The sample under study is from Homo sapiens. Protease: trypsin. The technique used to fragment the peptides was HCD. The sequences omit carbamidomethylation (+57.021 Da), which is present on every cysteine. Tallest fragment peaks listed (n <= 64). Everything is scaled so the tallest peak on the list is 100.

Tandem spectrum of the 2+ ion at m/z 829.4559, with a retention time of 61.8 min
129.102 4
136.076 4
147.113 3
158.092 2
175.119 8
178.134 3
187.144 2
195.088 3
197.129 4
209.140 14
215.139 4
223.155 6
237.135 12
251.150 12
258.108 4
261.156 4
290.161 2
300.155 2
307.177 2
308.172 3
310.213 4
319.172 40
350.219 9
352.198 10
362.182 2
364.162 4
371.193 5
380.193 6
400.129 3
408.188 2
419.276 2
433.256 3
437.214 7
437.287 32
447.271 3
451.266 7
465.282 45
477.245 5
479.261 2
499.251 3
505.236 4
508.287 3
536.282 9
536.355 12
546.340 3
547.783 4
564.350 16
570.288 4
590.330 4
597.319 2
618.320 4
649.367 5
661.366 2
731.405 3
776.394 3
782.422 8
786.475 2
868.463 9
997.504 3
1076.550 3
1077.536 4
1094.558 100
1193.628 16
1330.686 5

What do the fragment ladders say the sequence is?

Precursor (2+) at m/z 829.4559: neutral mass 1656.897 Da.

y fragments, read from the C-terminus, starting with one water and one proton (19.018):
y1 175.119: +156.101 = R
y3 319.172: +144.053 = tentatively G + S, order unknown
y ion 505.236: +186.064 = tentatively W, or A + D, or E + G, order unknown
y ion 618.320: +113.084 = L/I
y ion 731.405: +113.085 = L/I
y ion 868.463: +137.058 = H
y ion 997.504: +129.041 = E
y ion 1094.558: +97.054 = P
y ion 1193.628: +99.070 = V
y ion 1330.686: +137.058 = H
MH+ exceeds the last y ion by 327.22, corresponding to a stretch that the mass alone does not identify

b series, N-terminal residue first, counted from a proton (1.007):
b2 215.139: +214.132 = tentatively L/I + T, order unknown
b4 465.282: +250.143 = tentatively H + L/I, order unknown
b5 564.350: +99.068 = V

From b 215.139, y 1330.686 and the neutral mass: 113.09 = L/I

Putting the steps together: [gap 214.132]LHVPEHLL[gap 186.064][gap 144.053]R. This is not a full sequence. Each L may be isoleucine.

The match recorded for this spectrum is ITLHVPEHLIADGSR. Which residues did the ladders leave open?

The gap of 214.132 is IT, calculated 214.132.
The gap of 186.064 is AD, calculated 186.064.
The gap of 144.053 is GS, calculated 144.053.
Its calculated mass is 1656.895 Da, and the precursor gives 1656.897.

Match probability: 99%
Marked peaks:
175.12: y1
319.17: y3
505.24: y5
618.32: y6
731.41: y7
868.46: y8
997.50: y9
1094.56: y10
547.78: y10++
1193.63: y11
597.32: y11++
1330.69: y12
215.14: b2
465.28: b4
564.35: b5
158.09: y1-NH3
1076.55: y10-H2O
1077.54: y10-NH3
197.13: b2-H2O
310.21: b3-H2O
447.27: b4-H2O
546.34: b5-H2O
661.37: b12-H2O++
187.14: a2
437.29: a4
536.36: a5
209.14: HV-CO internal
223.16: LH-CO internal
237.14: HV internal
251.15: LH internal
300.16: IAD internal
350.22: LHV internal
352.20: TLH internal
362.18: EHL-H2O internal
364.16: PEH internal
380.19: EHL internal
451.27: TLHV internal
477.25: PEHL internal
590.33: PEHLI internal